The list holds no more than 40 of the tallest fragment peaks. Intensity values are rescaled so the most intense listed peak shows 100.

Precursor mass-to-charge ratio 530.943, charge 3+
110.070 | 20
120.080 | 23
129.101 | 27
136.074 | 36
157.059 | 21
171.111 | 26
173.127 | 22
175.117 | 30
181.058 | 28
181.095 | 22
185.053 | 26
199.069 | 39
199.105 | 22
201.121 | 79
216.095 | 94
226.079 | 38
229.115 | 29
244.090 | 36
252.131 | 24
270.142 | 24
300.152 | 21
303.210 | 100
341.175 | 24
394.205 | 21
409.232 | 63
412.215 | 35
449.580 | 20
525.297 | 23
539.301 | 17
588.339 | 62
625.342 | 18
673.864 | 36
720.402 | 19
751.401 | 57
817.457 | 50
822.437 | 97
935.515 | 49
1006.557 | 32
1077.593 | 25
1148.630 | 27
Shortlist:
1. NEPTAAAIAYGLDKR as its M+1 isotope (90%)
Modifications: none; Molecular formula: C69H112N20O23; Monoisotopic mass: 1588.8209 Da; Explained intensity: 74%; Cleavages seen: 11 of 14; Protein match: Endoplasmic reticulum chaperone BiP (HSPA5, P11021); Protein's organism: Homo sapiens; Precursor neutral mass: 1589.807 Da (M+1 peak); Residues the ladder does not order: N1-E2, G11-D13
Fragment assignments: 136.07 immonium Y; 171.11 int GL; 175.12 y1; 181.10 int PT-H2O; 199.11 int PT; 201.12 int LD-CO; 216.10 a2; 226.08 b2-H2O; 229.12 int LD; 244.09 b2; 252.13 int PTA-H2O; 270.14 int PTA; 303.21 y2; 341.18 int PTAA; 412.22 int PTAAA; 449.58 y13+++; 525.30 int PTAAAI; 539.30 y10++; 588.34 y5; 625.34 y12++; 673.86 y13++; 751.40 y6; 822.44 y7; 935.52 y8; 1006.56 y9; 1077.59 y10; 1148.63 y11

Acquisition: Sample organism: Homo sapiens. Experimental condition: strain: HCA2-hTert; material: primary fibroblasts; genotype: wild type; treatment: heavy SILAC labeling (13C6 Arg, 13C6 Lys); time: 4 days of labeling; medium: SILAC MEM with 15% dialyzed FBS; setting: confluent quiescent culture; fraction: 5. Fragmentation mode: HCD.